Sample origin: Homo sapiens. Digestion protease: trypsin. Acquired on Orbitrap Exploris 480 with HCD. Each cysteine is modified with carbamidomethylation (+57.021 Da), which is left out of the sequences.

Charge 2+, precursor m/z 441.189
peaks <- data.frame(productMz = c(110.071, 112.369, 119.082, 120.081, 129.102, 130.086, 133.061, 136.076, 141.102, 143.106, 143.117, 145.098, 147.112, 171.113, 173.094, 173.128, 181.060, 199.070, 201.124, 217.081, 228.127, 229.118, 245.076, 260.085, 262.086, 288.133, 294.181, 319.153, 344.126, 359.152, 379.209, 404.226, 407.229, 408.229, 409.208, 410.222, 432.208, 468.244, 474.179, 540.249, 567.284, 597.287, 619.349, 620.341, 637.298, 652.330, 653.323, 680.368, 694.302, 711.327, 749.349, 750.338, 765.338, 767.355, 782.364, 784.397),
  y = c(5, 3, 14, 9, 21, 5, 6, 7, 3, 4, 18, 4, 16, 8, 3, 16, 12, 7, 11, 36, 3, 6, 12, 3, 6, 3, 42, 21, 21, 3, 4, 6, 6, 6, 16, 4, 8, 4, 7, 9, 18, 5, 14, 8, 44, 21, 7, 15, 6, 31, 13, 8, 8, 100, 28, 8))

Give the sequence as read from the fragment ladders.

A neutral mass of 880.363 Da follows from the precursor at m/z 441.189 with charge 2+.

Take water plus a proton (19.018) as the start and read the y series from the C-terminus:
y1 147.112: +128.094 = K
y2 294.181: +147.069 = F
y3 409.208: +115.027 = D
y4 540.249: +131.041 = M
y5 637.298: +97.049 = P
Final y -> MH+: 244.07 = perhaps D + E, or M(+15.99) + P (order unknown)

The steps fix <244.07>PMDFK, where a mass stands for residues that they leave open.

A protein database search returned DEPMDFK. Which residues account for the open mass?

244.07: DE, 244.070 by calculation
The whole peptide comes to 880.364 Da, against 880.363 measured.

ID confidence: firm, 99%
Fragment matches:
147.11 y1
294.18 y2
409.21 y3
540.25 y4
637.30 y5
319.15 y5^2
245.08 b2
129.10 y1-18
130.09 y1-17
217.08 a2
344.13 internal PMD
120.08 immonium F